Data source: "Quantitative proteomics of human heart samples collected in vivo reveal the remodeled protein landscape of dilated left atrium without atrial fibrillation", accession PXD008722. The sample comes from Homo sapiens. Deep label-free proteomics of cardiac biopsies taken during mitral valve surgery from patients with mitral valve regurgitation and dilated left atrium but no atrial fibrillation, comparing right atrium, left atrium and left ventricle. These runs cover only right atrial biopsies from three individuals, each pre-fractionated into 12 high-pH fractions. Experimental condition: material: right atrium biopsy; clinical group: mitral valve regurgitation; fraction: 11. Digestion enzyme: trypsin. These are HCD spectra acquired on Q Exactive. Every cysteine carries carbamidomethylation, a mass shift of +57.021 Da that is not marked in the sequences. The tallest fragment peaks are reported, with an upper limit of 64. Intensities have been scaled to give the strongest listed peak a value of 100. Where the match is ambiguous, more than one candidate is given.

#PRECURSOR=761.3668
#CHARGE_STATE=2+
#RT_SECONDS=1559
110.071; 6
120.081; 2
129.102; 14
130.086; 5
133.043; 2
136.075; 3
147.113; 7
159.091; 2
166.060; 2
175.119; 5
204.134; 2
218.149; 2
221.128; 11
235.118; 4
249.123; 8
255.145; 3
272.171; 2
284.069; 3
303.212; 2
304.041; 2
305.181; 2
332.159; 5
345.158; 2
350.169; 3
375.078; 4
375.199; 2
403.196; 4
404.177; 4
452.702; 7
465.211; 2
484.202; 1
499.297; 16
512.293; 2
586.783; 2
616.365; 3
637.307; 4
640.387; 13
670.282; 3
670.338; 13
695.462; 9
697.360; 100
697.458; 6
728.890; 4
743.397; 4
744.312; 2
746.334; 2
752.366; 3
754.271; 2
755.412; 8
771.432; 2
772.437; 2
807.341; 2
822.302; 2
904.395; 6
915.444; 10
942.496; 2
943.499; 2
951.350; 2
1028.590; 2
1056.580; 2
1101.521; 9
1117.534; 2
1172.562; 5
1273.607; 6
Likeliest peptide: TFTAWCN[+0.9840]SHLRK - confident
Mods: deamidation on N7
Formula: C67H100N20O19S
Calculated mass: 1520.7194 Da
Mass error: -0.3 ppm
Matched intensity: 35%
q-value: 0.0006
Measured neutral mass: 1520.719 Da
Stretches of unproven order: T1-F2, S8-L10
Annotation:
y1	147.113
y2	303.212
y5	640.387
y6	755.412
y7	915.444
y8	1101.521
y9	1172.562
y9++	586.783
y10	1273.607
y10++	637.307
b2	249.123
b3	350.169
y1-H2O	129.102
y1-NH3	130.086
b3-H2O	332.159
b4-H2O	403.196
a2	221.128
precursor-H2O++	752.366
Imm-H	110.071
Imm-F	120.081
Imm-C(cam)	133.043
Imm-W	159.091